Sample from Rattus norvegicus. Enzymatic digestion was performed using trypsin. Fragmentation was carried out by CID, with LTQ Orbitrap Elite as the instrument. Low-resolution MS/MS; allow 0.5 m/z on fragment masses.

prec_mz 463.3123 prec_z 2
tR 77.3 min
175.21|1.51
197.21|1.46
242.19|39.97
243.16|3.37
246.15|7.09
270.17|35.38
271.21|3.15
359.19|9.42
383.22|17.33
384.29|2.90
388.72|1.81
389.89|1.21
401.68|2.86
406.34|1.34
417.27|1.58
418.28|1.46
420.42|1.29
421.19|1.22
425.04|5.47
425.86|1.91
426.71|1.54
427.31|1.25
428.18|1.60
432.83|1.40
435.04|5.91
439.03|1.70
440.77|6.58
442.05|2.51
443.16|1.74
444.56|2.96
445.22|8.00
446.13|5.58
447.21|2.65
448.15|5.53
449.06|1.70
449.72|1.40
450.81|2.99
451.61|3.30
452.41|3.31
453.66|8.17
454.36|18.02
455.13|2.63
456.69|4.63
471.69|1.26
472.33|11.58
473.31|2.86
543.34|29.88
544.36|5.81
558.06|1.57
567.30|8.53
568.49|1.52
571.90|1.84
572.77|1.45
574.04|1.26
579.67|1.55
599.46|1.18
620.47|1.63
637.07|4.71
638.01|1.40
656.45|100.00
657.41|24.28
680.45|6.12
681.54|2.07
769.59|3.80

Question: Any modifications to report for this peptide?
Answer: Yes, this peptide carries carbamidomethylation on the N-terminus.

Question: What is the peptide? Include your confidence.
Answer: [+57.0215]-VLIALLAR (probable, 85%)

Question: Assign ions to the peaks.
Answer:
| m/z | ion |
|---|---|
| 242.19 | a2 |
| 246.15 | y2 |
| 270.17 | b2 |
| 359.19 | y3 |
| 383.22 | b3 |
| 384.29 | b3+i |
| 472.33 | y4 |
| 473.31 | y4+i |
| 543.34 | y5 |
| 544.36 | y5+i |
| 567.30 | b5 |
| 568.49 | b5+i |
| 656.45 | y6 |
| 657.41 | y6+i |
| 680.45 | b6 |
| 681.54 | b6+i |
| 769.59 | y7 |

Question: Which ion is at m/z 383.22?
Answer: At m/z 383.22: b3, corresponding to the first 3 residues (VLI), charge 1+.

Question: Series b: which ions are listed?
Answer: b2, b3, b5 and b6.

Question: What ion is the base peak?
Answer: The ion y6 gives the peak at m/z 656.45; it corresponds to the last 6 residues (IALLAR), charge 1+.